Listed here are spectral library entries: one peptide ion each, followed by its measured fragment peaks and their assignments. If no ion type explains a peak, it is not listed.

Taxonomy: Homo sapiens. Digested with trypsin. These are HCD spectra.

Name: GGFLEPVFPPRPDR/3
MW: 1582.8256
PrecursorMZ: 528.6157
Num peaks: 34
120.0808 922 F immonium
169.1333 181 internal-PV-CO
175.1187 413 y1
197.1281 189 internal-PV
215.1384 67 internal-LE-CO
233.1642 96 internal-FL-CO
234.1228 15 a3
243.1344 56 internal-LE
261.1594 33 internal-FL
262.1181 258 b3
344.1956 61 internal-PVF
347.2070 78 a4
360.1994 41 y6-H2O(2+)
360.6932 58 y6-NH3(2+)
369.2057 191 y6(2+)
375.2019 38 b4
387.1990 40 y3
434.2300 15 y7-NH3(2+)
442.7396 159 y7(2+)
466.2383 13 internal-PRPD
492.2737 63 y8(2+)
531.7936 66 y9-H2O(2+)
540.8003 999 y9(2+)
563.2928 95 internal-PPRPD
596.3156 201 y10-H2O(2+)
605.3205 144 y10(2+)
622.3421 27 y5-H2O
623.3303 38 y5-NH3
661.8638 134 y11(2+)
719.3933 118 y6-H2O
720.3797 127 y6-NH3
737.4085 28 y6
866.4641 46 y7-H2O
867.4470 58 y7-NH3
Estimated confidence: 99%

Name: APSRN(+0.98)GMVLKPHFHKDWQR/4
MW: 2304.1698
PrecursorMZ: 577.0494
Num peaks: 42
104.0531 66 M immonium
110.0714 464 H immonium
120.0810 145 F immonium
141.1017 75 a2
175.1188 315 y1
235.1190 380 internal-PH
242.1861 89 internal-LK
257.1403 72 internal-HF-CO
285.1338 149 internal-HF
366.6875 75 y5(2+)
435.2220 182 y6(2+)
456.2166 77 internal-PSRN(+0.98)
489.2557 385 y3
508.7545 138 y7(2+)
527.2572 159 b5
559.2890 368 y18(4+)
559.5418 291 y18(4+) isotope
567.9656 69 b15(3+)
568.3022 97 b11-NH3(2+)
572.7933 108 prec-NH3(4+)
584.2787 81 b6
604.2828 361 y4
625.8115 999 y9(2+)
647.3427 105 internal-PHFHK
687.3221 73 a7
689.8599 184 y10(2+)
713.0356 87 y17(3+)
713.3694 131 y17(3+) isotope
715.3157 307 b7
718.8799 76 b13(2+)
719.3813 76 b13(2+) isotope
732.3764 309 y5
745.3818 222 y18(3+)
746.3981 256 y11(2+)
786.3917 132 a8
795.9345 92 y12(2+)
814.3879 237 b8
869.4347 316 y6
899.4781 133 a9
927.4703 260 b9
1016.5046 235 y7
1250.6077 72 y9
Estimated confidence: 99%

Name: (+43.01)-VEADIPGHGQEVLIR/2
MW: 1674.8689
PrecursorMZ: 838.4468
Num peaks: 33
110.0721 62 H immonium
115.0874 55 a1
143.0823 90 b1
175.1201 65 y1
229.1196 29 internal-DI
244.1310 12 a2
272.1255 175 b2
288.2047 13 y2
292.1421 20 internal-PGH
298.1052 81 internal-EAD-H2O
300.1575 14 internal-ADI
316.1153 303 internal-EAD
343.1626 108 b3
401.2936 25 y3
429.2009 16 internal-EADI
458.1898 340 b4
476.2774 105 y8(2+)
500.3599 54 y4
504.7846 15 y9(2+)
544.3080 30 y10-H2O(2+)
544.8054 50 y10-NH3(2+)
553.3126 536 y10(2+)
609.8531 113 y11(2+)
702.8950 22 y13(2+)
757.4667 18 y6
767.4032 53 y14(2+)
814.4810 178 y7
829.9333 79 prec-NH3(2+)
862.4087 20 b8
951.5420 48 y8
1008.5615 93 y9
1105.6173 999 y10
1218.7081 29 y11
Estimated confidence: 99%

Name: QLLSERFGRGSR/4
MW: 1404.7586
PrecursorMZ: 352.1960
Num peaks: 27
112.0869 25 R-NH3 immonium
120.0808 54 F immonium
158.0920 25 y1-NH3
175.1184 59 y1
189.0866 28 internal-SE-CO
214.1544 28 a2
217.0814 27 internal-SE
224.1392 52 b2-H2O
225.1227 14 b2-NH3
266.6502 29 y5(2+)
279.1593 154 y7(3+)
319.1729 45 y3
322.1722 36 y8(3+)
337.2228 15 b3-H2O
340.1860 94 y6(2+)
347.6932 999 prec-H2O(4+)
347.9438 906 prec-NH3(4+)
388.8781 959 y10(3+)
409.7202 114 y7-NH3(2+)
426.5725 145 y11(3+)
474.2425 73 y8-NH3(2+)
515.2662 25 y5-NH3
517.2620 15 y9-H2O(2+)
517.7588 278 y9-NH3(2+)
526.2753 30 y9(2+)
553.2938 15 b5-H2O
574.2969 59 y10-NH3(2+)
Estimated confidence: 99%

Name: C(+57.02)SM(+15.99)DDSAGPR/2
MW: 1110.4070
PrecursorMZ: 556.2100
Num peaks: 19
133.0434 999 a1
175.1197 360 y1
220.0753 673 a2
230.0604 63 b2-H2O
248.0702 325 b2
255.1457 148 y2-NH3
272.1734 164 y2
312.1677 75 y3-NH3
329.1936 434 y3
331.1083 158 b3-CH4SO
400.2290 356 y4
487.2633 917 y5
602.2903 548 y6
699.3083 69 y7-H2O
717.3160 822 y7
800.3510 508 y8-CH4SO
864.3532 78 y8
887.3871 375 y9-CH4SO
951.3789 148 y9
Estimated confidence: 99%

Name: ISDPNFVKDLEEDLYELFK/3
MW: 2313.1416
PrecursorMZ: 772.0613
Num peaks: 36
102.0553 259 E immonium
120.0810 778 F immonium
129.1023 592 y1-H2O
130.0864 101 y1-NH3
136.0757 833 Y immonium
147.1128 255 y1
173.1285 373 a2
183.1130 166 b2-H2O
201.1233 999 b2
212.1030 347 internal-PN
215.1387 138 internal-LE-CO
229.1174 188 internal-DL
243.1325 149 internal-LE
293.1129 91 internal-YE
294.1811 294 y2
298.1394 192 b3-H2O
316.1501 108 b3
359.1713 303 internal-PNF
406.1968 92 internal-LYE
407.2656 156 y3
458.2391 132 internal-PNFV
474.1992 86 internal-DPNF
536.3076 163 y4
667.0033 84 y16(3+)
699.3708 219 y5
701.3671 96 internal-PNFVKD
812.4571 153 y6
927.4894 152 y7
951.4710 86 y15(2+)
1000.0081 471 y16(2+)
1056.5308 180 y8
1057.5227 254 y17(2+)
1101.0382 205 y18(2+)
1185.5627 107 y9
1413.6860 124 y11
1541.7791 97 y12
Estimated confidence: 90%